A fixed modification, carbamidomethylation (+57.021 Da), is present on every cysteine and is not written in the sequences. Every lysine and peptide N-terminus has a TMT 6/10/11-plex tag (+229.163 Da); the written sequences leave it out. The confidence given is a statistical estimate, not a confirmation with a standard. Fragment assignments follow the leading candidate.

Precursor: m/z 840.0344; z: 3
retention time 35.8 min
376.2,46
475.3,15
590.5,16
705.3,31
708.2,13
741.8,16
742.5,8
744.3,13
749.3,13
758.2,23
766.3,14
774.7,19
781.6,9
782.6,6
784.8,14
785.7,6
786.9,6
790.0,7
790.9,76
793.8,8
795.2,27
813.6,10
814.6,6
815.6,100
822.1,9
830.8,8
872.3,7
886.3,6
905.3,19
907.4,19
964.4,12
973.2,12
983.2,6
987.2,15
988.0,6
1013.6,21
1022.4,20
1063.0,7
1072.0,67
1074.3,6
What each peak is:
| m/z | ion |
|---|---|
| 376.2 | y1 +K |
| 475.3 | y2 +V |
| 590.5 | y3 +D |
| 705.3 | y4 +D |
| 905.3 | y6 +AE |
| 766.3 | y11^2 |
| 744.3 | b5 |
| 815.6 | b6 +A |
| 872.3 | b7 +G |
| 987.2 | b8 +D |
| 1074.3 | b9 +S |
| 907.4 | b15^2 |
| 1022.4 | b17^2 +DD |
| 1072.0 | b18^2 +V |
| 774.7 | y12-H3PO4^2 |
| 758.2 | b13-H3PO4^2 |
| 793.8 | b14-H3PO4^2 |
| 973.2 | b17-H3PO4^2 |
| 1063.0 | b18-H2O^2 |
Best hit: EAANEAGDSS[Phospho]QDEAEDDVK
Match probability: 0.80
Runners-up: EAANEAGDS[Phospho]SQDEAEDDVK 0.20
Source protein: DNA-directed RNA polymerase III subunit RPC5 (POLR3E, Q9NVU0)
Organism: Homo sapiens

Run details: The sample comes from Homo sapiens. Nuclear/cytosolic fractionation; LysC/trypsin digestion, TMT labelling and pooling, Fe-NTA phosphopeptide enrichment, high-pH reversed-phase fractionation (6 fractions); nanoLC on Accucore150 C18, Orbitrap Fusion Lumos, SPS-MS3 TMT. Peptides were generated by digestion with trypsin. Instrument and fragmentation method: Orbitrap Fusion Lumos, CID. Fragment m/z values are accurate only to about 0.5.